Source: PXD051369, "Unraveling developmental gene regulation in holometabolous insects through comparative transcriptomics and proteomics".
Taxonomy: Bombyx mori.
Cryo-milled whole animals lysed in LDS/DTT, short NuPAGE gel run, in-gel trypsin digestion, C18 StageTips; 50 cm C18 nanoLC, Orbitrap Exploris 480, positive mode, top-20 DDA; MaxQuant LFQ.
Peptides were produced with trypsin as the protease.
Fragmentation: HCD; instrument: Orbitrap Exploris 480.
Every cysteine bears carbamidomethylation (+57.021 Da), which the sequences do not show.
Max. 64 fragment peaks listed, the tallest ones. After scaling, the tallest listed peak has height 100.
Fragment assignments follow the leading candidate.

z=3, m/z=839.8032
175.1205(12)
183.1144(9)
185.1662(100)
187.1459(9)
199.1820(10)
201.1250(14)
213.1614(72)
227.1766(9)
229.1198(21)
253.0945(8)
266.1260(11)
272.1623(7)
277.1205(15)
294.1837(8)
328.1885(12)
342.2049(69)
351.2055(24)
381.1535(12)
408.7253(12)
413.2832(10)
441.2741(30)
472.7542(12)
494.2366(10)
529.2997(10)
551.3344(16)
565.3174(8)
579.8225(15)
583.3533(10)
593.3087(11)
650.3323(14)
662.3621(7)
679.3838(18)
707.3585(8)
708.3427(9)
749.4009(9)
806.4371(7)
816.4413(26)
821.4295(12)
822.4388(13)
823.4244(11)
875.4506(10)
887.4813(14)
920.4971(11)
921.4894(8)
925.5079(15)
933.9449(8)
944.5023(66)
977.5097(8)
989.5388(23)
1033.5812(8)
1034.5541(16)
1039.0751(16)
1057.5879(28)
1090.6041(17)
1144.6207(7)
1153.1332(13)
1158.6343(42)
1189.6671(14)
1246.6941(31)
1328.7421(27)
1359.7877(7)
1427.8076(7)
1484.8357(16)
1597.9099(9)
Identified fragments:
m/z 185.1662: a2+
m/z 213.1614: b2+
m/z 342.2049: b3+
m/z 944.5023: y9+
m/z 1158.6343: y11+
m/z 1246.6941: b13+
m/z 441.2741: b4+
m/z 1057.5879: y10+
m/z 1328.7421: y13+
m/z 816.4413: y7+
m/z 351.2055: y3+
m/z 989.5388: y20++
m/z 229.1198: internal-VE
m/z 679.3838: y6+
m/z 1090.6041: b11+
m/z 1039.0751: y21++
m/z 1484.8357: y15+
m/z 925.5079: y18++
m/z 579.8225: y11++
m/z 201.1250: internal-SI
m/z 1189.6671: b12+
m/z 887.4813: y8+
m/z 1153.1332: y23++
m/z 381.1535: internal-GAHD
m/z 328.1885: internal-VEV
m/z 472.7542: y9++
m/z 408.7253: y7++
m/z 920.4971: b9+
m/z 266.1260: internal-HQ
m/z 529.2997: y10++
m/z 183.1144: internal-SI-H2O
m/z 1597.9099: y16+
m/z 294.1837: y2+
m/z 253.0945: internal-HD
m/z 1033.5812: b10+
m/z 1144.6207: y23-NH3++
m/z 272.1623: internal-GIT
m/z 662.3621: y6-NH3+
m/z 1427.8076: y14+
Best match: LVEVVGAHDLGVGITLGAHQSIGFK
Estimated confidence: near certain, 99%
Molecular formula: C114H185N31O33
Monoisotopic mass: 2516.3751 Da
Cleavages seen: 18 of 24
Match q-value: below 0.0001
Protein: Very long-chain specific acyl-CoA dehydrogenase, mitochondrial (A0A8R2LU12)
Location: 137-161
Protein's organism: Bombyx mori
Precursor neutral mass: 2516.388 Da